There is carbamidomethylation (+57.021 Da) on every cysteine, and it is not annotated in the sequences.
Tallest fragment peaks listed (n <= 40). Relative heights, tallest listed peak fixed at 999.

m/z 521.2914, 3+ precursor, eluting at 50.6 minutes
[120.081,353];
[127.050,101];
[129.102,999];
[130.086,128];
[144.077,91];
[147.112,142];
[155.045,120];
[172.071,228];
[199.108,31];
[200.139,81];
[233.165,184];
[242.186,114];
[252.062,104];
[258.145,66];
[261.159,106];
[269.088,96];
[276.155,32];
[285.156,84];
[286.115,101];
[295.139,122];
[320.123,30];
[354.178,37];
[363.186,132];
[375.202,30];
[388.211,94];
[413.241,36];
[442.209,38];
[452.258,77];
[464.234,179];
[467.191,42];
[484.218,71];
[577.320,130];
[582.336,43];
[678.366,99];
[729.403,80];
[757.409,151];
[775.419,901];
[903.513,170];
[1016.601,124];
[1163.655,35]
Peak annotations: {"120.081": "imm F", "129.102": "y1-H2O", "130.086": "y1-NH3", "144.077": "a2", "147.112": "y1", "155.045": "b2-NH3", "172.071": "b2", "199.108": "internal-PT", "233.165": "internal-LF-CO", "242.186": "internal-LK", "258.145": "y2-H2O", "261.159": "internal-LF", "269.088": "b3-NH3", "276.155": "y2", "285.156": "internal-GNL", "286.115": "b3", "363.186": "y3", "375.202": "internal-NLF", "388.211": "y7(2+)", "413.241": "internal-PTLT", "452.258": "y8(2+)", "464.234": "y4", "577.320": "y5", "582.336": "y10(2+)", "678.366": "y6", "757.409": "y7-H2O", "775.419": "y7", "903.513": "y8", "1016.601": "y9", "1163.655": "y10"}
Best hit: NGNLFLKPTLTSEK (confidence 99%)
Modifications: none | Molecular formula: C70H116N18O22 | Calculated mass: 1560.8512 Da | Mass error: +0.8 ppm | Backbone bonds with an ion: 12 of 13 | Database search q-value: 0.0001 | Source protein: GH16 domain-containing protein (DPMN_188878, A0A9D4DRI8) | Protein's organism: Dreissena polymorpha

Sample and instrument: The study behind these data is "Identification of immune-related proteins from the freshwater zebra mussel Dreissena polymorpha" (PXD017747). Source species: Dreissena polymorpha. Cleaved with trypsin. Analysis was carried out on Q Exactive HF.